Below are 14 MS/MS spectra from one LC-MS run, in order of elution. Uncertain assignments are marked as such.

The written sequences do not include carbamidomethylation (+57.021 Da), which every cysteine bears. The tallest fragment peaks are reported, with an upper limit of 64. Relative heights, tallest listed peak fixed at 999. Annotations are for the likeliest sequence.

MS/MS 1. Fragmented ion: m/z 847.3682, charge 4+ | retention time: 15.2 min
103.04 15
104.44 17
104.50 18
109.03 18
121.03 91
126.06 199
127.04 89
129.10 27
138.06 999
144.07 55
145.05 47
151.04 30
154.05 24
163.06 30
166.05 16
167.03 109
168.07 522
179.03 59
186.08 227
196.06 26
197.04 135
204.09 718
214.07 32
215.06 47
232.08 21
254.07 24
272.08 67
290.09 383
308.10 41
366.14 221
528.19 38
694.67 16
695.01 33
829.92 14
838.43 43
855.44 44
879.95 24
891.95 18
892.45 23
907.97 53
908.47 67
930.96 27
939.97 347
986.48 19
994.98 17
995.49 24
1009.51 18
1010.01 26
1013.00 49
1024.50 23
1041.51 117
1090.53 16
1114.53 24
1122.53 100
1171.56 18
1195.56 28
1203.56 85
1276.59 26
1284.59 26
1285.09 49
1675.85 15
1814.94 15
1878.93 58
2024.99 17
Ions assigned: none
Best hit: no peptide assigned
Measured neutral mass: 3385.444 Da

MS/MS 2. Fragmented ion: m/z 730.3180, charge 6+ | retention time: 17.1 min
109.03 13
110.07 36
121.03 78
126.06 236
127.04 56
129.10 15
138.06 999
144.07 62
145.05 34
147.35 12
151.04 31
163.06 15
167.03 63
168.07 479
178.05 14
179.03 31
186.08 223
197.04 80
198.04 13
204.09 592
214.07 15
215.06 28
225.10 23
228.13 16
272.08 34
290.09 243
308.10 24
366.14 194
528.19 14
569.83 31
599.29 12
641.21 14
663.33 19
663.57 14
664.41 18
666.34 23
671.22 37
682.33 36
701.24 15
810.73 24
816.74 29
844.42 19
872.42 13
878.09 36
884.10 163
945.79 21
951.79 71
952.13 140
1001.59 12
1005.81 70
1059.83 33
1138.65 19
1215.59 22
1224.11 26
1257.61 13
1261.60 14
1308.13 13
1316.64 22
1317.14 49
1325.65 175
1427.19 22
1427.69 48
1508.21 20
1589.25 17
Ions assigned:
664.41 y(5)
1001.59 y(8)
1138.65 y(9)
569.83 y(9)^2+
225.10 b(2)
129.10 y(1)-H2O
138.06 ox HexNAc fragment
144.07 ox HexNAc fragment
168.07 ox HexNAc-2H2O
186.08 ox HexNAc-H2O
204.09 ox HexNAc
290.09 ox NeuGc-H2O
308.10 ox NeuGc
366.14 ox HexHexNAc
528.19 ox Hex2HexNAc
663.33 Y1^4+
884.10 Y1^3+
951.79 Y2^3+
1005.81 Y3^3+
1059.83 Y4^3+
1224.11 Y0^2+
1325.65 Y1^2+
1427.19 Y2^2+
1508.21 Y3^2+
1589.25 Y4^2+
110.07 immonium H
663.57 Y1^4+ iso1
952.13 Y2^3+ iso1
1427.69 Y2^2+ iso1
Best hit: HSIEHFNN[Glycan:HexNAc4Hex5NeuGc1]NTDHSHLFTLRK (confidence 0.90)
Bond coverage: 4 of 19 | Measured neutral mass: 4375.864 Da

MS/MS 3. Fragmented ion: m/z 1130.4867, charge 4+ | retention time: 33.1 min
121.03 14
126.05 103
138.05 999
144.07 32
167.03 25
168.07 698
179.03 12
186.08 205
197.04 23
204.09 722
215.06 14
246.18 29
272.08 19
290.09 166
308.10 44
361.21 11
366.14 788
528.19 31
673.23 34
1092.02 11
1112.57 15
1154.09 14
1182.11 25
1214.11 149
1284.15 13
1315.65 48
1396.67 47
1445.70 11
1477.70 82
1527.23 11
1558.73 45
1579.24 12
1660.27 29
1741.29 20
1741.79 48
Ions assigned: none
Best hit: no reliable match
Measured neutral mass: 4517.918 Da

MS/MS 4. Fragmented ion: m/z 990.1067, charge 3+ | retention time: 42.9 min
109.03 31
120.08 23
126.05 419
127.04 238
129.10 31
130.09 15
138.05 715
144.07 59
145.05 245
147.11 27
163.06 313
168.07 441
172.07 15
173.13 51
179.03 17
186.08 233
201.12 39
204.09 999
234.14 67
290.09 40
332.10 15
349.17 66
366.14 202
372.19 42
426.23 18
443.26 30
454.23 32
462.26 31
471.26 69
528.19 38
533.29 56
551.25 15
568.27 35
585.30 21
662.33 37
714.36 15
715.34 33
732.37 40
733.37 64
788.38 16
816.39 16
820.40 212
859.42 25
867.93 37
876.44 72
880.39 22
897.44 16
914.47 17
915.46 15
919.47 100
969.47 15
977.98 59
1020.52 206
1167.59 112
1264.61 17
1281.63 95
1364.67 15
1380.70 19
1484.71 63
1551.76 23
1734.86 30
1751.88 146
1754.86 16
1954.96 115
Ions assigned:
147.11 y(1)
234.14 y(2)
349.17 y(3)
462.26 y(4)
533.29 y(5)
662.33 y(6)
733.37 y(7)
820.40 y(8)
919.47 y(9)
1020.52 y(10)
1167.59 y(11)
1281.63 y(12)
1380.70 y(13)
1551.76 y(15)
201.12 b(2)
372.19 b(4)
471.26 b(5)
585.30 b(6)
732.37 b(7)
129.10 y(1)-H2O
130.09 y(1)-NH3
1264.61 y(12)-NH3
454.23 b(5)-NH3
568.27 b(6)-NH3
714.36 b(7)-H2O
715.34 b(7)-NH3
816.39 b(8)-NH3
914.47 b(9)-H2O
915.46 b(9)-NH3
173.13 a(2)
443.26 a(5)
138.05 ox HexNAc fragment
144.07 ox HexNAc fragment
168.07 ox HexNAc-2H2O
186.08 ox HexNAc-H2O
204.09 ox HexNAc
366.14 ox HexHexNAc
528.19 ox Hex2HexNAc
876.44 Y0^2+
977.98 Y1^2+
1751.88 Y0
1954.96 Y1
172.07 internal-GN
120.08 immonium F
Best hit: SLGNVN[Glycan:HexNAc2Hex5]FTVSAEALDSK (confidence 0.90)
Bond coverage: 14 of 16 | Measured neutral mass: 2967.298 Da

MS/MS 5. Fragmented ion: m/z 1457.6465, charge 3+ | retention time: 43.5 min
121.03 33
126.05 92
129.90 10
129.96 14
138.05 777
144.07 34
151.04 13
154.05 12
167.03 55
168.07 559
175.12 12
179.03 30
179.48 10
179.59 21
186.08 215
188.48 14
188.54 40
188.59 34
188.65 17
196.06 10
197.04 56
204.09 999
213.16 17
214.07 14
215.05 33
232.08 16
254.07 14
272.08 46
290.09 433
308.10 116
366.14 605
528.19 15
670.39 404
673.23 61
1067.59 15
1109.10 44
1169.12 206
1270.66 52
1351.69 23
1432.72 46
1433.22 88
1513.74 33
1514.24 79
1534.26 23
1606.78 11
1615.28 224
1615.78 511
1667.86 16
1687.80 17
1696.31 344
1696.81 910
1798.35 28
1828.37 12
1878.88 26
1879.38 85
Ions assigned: none
Best hit: unknown
Measured neutral mass: 4369.918 Da

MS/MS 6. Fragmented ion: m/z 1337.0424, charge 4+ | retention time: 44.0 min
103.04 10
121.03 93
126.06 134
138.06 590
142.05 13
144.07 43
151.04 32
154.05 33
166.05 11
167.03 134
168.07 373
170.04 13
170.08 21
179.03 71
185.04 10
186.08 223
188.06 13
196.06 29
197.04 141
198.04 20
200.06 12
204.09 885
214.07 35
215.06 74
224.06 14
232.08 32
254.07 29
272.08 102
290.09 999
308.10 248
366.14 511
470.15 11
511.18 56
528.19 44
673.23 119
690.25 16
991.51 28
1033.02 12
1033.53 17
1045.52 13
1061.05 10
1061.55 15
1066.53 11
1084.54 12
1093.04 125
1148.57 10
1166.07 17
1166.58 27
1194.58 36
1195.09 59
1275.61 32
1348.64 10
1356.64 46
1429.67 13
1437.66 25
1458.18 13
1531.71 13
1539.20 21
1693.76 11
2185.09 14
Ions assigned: none
Best hit: not identified
Measured neutral mass: 5344.140 Da

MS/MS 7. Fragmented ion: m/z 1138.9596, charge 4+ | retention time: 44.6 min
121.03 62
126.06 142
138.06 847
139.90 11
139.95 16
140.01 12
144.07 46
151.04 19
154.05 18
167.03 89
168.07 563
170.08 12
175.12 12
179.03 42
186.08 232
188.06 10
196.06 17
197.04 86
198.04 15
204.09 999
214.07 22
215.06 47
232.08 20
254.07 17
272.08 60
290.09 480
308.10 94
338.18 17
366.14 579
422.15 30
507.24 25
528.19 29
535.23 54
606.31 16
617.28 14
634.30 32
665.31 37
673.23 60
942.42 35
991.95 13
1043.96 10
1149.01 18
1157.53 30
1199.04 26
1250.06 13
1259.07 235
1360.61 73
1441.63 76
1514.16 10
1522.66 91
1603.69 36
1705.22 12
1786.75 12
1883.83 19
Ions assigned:
175.12 y(1)
338.18 y(2)
422.15 b(3)
535.23 b(4)
634.30 b(5)
617.28 b(5)-NH3
507.24 a(4)
606.31 a(5)
138.06 ox HexNAc fragment
144.07 ox HexNAc fragment
168.07 ox HexNAc-2H2O
186.08 ox HexNAc-H2O
204.09 ox HexNAc
290.09 ox NeuGc-H2O
308.10 ox NeuGc
366.14 ox HexHexNAc
528.19 ox Hex2HexNAc
1157.53 Y0^2+
1259.07 Y1^2+
1360.61 Y2^2+
1441.63 Y3^2+
1522.66 Y4^2+
1603.69 Y5^2+
Best hit: FCNIVPTEHCFLGN[Glycan:HexNAc4Hex5NeuGc2]GTEYR picked at isotope +2 (confidence 0.90)
Bond coverage: 5 of 18 | Measured neutral mass: 4551.809 Da (M+2 peak)

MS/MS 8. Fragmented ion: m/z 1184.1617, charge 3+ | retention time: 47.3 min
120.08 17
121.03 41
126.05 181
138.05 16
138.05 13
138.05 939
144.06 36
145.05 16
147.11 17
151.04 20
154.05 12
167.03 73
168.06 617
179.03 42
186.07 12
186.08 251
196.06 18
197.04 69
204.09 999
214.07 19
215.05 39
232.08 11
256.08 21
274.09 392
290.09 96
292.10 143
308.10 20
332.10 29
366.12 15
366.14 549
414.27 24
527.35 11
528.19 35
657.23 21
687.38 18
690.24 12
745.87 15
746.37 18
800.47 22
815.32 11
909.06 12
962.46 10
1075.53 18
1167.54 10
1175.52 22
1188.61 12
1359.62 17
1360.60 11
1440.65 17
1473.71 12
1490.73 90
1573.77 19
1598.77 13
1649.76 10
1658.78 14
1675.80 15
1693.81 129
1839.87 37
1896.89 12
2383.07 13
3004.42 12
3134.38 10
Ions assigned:
147.11 y(1)
414.27 y(4)
527.35 y(5)
687.38 y(6)
800.47 y(7)
1075.53 y(9)
1188.61 y(10)
138.05 ox HexNAc fragment
144.06 ox HexNAc fragment
168.06 ox HexNAc-2H2O
186.08 ox HexNAc-H2O
204.09 ox HexNAc
274.09 ox NeuAc-H2O
292.10 ox NeuAc
366.14 ox HexHexNAc
528.19 ox Hex2HexNAc
657.23 ox HexHexNAcNeuAc
745.87 Y0^2+
1490.73 Y0
1693.81 Y1
1839.87 Y1+Fuc
1896.89 Y2
746.37 Y0^2+ iso1
Best hit: NSTLCDLCIGPLK with an N-glycan of about 2060 Da, composition not settled (confidence 0.90)
Measured neutral mass: 3549.463 Da

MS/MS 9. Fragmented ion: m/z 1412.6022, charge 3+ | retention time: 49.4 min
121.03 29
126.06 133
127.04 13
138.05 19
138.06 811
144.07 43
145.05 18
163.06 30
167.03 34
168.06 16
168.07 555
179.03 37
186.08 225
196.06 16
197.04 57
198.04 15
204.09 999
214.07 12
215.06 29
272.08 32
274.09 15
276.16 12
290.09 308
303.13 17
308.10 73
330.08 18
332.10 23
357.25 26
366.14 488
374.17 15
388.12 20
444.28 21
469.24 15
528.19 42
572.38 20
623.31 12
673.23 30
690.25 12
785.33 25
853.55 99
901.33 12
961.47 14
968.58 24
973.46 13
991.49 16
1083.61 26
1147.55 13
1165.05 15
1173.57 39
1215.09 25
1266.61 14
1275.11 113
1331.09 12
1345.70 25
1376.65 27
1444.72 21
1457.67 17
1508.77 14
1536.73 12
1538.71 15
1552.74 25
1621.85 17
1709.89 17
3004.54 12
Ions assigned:
357.25 y(3)
444.28 y(4)
572.38 y(5)
853.55 y(8)
968.58 y(9)
1083.61 y(10)
1345.70 y(12)
1508.77 y(13)
1621.85 y(14)
138.06 ox HexNAc fragment
144.07 ox HexNAc fragment
168.07 ox HexNAc-2H2O
186.08 ox HexNAc-H2O
204.09 ox HexNAc
290.09 ox NeuGc-H2O
308.10 ox NeuGc
366.14 ox HexHexNAc
528.19 ox Hex2HexNAc
1173.57 Y0^2+
1275.11 Y1^2+
1376.65 Y2^2+
1457.67 Y3^2+
1538.71 Y4^2+
Best hit: TN[Glycan:HexNAc3Hex6NeuGc1]YCVSLYFDDDPAIKSPLK picked at isotope +1 (confidence 0.90)
Bond coverage: 9 of 19 | Measured neutral mass: 4234.785 Da (M+1 peak)

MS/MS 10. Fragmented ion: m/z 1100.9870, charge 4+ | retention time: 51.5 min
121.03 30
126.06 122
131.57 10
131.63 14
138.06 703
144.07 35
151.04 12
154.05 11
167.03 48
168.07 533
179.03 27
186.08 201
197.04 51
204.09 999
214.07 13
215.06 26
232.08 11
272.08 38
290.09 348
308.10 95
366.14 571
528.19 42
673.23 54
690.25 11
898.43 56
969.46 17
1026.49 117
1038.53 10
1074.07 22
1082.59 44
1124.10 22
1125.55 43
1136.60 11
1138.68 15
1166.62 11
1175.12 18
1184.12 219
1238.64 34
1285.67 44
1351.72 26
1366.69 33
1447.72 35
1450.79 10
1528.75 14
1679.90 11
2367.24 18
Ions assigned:
898.43 y(8)
969.46 y(9)
1026.49 y(10)
1125.55 y(11)
1238.64 y(12)
1351.72 y(13)
1450.79 y(14)
1679.90 y(16)
1138.68 b(11)
138.06 ox HexNAc fragment
144.07 ox HexNAc fragment
168.07 ox HexNAc-2H2O
186.08 ox HexNAc-H2O
204.09 ox HexNAc
290.09 ox NeuGc-H2O
308.10 ox NeuGc
366.14 ox HexHexNAc
528.19 ox Hex2HexNAc
1082.59 Y0^2+
1184.12 Y1^2+
1285.67 Y2^2+
1366.69 Y3^2+
1447.72 Y4^2+
1528.75 Y5^2+
2367.24 Y1
Best hit: VN[Glycan:HexNAc4Hex5NeuGc2]GTLTQVLLVGAPTHDDVSK (confidence 0.90)
Bond coverage: 8 of 20 | Measured neutral mass: 4399.919 Da

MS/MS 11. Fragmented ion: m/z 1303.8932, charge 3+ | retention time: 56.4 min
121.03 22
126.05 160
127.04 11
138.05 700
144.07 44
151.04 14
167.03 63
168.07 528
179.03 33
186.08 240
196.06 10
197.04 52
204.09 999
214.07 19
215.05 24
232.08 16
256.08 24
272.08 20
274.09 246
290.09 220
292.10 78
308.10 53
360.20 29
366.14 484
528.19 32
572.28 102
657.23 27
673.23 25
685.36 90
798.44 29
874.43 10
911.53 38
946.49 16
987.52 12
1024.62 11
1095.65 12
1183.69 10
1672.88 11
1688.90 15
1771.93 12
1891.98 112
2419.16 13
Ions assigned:
360.20 y(3)
572.28 y(5)
685.36 y(6)
798.44 y(7)
911.53 y(8)
1024.62 y(9)
1095.65 y(10)
874.43 b(9)-NH3
987.52 b(10)-NH3
138.05 ox HexNAc fragment
144.07 ox HexNAc fragment
168.07 ox HexNAc-2H2O
186.08 ox HexNAc-H2O
204.09 ox HexNAc
274.09 ox NeuAc-H2O
290.09 ox NeuGc-H2O
292.10 ox NeuAc
308.10 ox NeuGc
366.14 ox HexHexNAc
528.19 ox Hex2HexNAc
657.23 ox HexHexNAcNeuAc
946.49 Y1^2+
1688.90 Y0
1891.98 Y1
2419.16 Y4
Best hit: YTGN[Glycan:HexNAc4Hex5NeuAc1NeuGc1]ASALLILPDQGR (confidence 0.90)
Bond coverage: 7 of 15 | Measured neutral mass: 3908.658 Da

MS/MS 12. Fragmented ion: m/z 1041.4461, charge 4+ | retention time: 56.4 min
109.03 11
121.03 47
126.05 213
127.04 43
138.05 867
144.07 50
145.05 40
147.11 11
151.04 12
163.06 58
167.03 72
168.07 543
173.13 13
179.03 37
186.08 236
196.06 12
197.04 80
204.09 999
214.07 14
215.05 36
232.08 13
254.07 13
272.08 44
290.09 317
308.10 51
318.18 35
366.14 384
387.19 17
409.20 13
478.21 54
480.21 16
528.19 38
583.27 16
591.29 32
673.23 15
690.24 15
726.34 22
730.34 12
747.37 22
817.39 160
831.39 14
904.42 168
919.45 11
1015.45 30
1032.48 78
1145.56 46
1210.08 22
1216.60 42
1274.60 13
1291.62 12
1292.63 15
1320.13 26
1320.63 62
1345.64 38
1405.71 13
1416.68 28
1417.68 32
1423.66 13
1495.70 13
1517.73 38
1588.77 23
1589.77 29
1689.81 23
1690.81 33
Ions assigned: none
Best hit: unknown
Measured neutral mass: 4161.755 Da

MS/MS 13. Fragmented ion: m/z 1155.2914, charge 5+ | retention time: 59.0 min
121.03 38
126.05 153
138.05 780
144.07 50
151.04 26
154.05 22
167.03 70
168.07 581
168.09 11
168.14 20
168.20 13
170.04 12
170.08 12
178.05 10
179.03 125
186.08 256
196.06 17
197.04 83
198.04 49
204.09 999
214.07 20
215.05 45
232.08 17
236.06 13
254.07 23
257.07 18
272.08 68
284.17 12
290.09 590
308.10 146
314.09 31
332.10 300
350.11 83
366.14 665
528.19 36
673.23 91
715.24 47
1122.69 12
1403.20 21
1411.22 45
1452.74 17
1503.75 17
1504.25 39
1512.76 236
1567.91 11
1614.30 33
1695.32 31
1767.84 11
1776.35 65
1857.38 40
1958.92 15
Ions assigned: none
Best hit: unassigned
Measured neutral mass: 5771.421 Da

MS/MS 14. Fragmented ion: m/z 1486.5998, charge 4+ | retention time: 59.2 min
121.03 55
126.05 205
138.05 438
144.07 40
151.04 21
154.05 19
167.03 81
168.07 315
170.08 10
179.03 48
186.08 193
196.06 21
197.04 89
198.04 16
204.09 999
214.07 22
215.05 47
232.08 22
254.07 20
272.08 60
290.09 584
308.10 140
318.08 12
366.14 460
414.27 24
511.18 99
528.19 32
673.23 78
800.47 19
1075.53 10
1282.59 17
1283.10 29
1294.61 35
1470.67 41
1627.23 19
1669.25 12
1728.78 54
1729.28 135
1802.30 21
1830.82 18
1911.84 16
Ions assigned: none
Best hit: unidentified
Measured neutral mass: 5942.370 Da

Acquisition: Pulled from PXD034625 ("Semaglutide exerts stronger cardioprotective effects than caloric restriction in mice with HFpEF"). The material is from Mus musculus. Aged female mice were fed a high-fat diet with angiotensin II infusion to model HFpEF, then treated with semaglutide, vehicle or pair feeding, and compared with chow controls. Left ventricle and plasma proteomes were measured. Sample details: material: blood plasma. Protease: trypsin. The fragments were produced by HCD.